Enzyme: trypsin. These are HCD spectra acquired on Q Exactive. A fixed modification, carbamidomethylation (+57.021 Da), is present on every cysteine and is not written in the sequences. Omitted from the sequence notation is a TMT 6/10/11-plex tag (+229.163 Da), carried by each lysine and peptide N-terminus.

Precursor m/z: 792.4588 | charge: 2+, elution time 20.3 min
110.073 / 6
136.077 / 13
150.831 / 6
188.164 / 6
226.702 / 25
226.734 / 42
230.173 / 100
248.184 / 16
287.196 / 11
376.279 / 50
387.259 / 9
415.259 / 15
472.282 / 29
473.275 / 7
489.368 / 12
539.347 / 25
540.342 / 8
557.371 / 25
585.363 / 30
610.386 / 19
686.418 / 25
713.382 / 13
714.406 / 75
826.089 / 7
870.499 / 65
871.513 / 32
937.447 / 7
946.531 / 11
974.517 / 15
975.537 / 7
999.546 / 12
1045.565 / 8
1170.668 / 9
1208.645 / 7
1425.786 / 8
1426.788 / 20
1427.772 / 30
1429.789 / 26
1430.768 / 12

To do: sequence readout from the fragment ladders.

The precursor appears at m/z 792.4588 with charge 2+; its neutral mass is 1582.903 Da.

y series, read from the C-terminus, starting from water plus a proton (19.018):
y1 376.279: +357.261 = K(+229.16)
y2 539.347: +163.068 = Y
y3 610.386: +71.039 = A
y5 870.499: +260.113 = a gap that could be L/I + M(+15.99), or P + Y
y6 999.546: +129.047 = E
From the final y ion to the full peptide (MH+): 584.36 = a stretch of undetermined residues

Start at 1.007 (a proton) and follow the b series from the N-terminus:
b1 287.196: +286.189 = G with the terminal +229.16
b2 415.259: +128.063 = Q
b3 472.282: +57.023 = G
b4 585.363: +113.081 = L/I
b5 714.406: +129.043 = E
b7 974.517: +260.111 = a gap that could be L/I + M(+15.99), or P + Y
b8 1045.565: +71.048 = A
b9 1208.645: +163.080 = Y
Spacing between the final b ion and MH+ minus water: 357.25 = K(+229.16)

Reading, N- to C-terminus: GQGLE{260.111}AYK (unresolved stretches are given as masses). Each L may be isoleucine.

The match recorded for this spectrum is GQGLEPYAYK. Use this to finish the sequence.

260.111 = PY (calculated 260.116)
Whole peptide: calculated 1582.876 Da, measured 1582.903.

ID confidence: very strong, 99%
Annotated peaks:
- Y immonium, 136.077
- cleaved tag, 230.173
- b1, 287.196
- y1, 376.279
- a2, 387.259
- b2, 415.259
- b3, 472.282
- y2, 539.347
- y2 isotope, 540.342
- a4, 557.371
- b4, 585.363
- y3, 610.386
- a5, 686.418
- b5, 714.406
- y5, 870.499
- y5 isotope, 871.513
- a7, 946.531
- b7, 974.517
- b7 isotope, 975.537
- y6, 999.546
- b8, 1045.565
- b9, 1208.645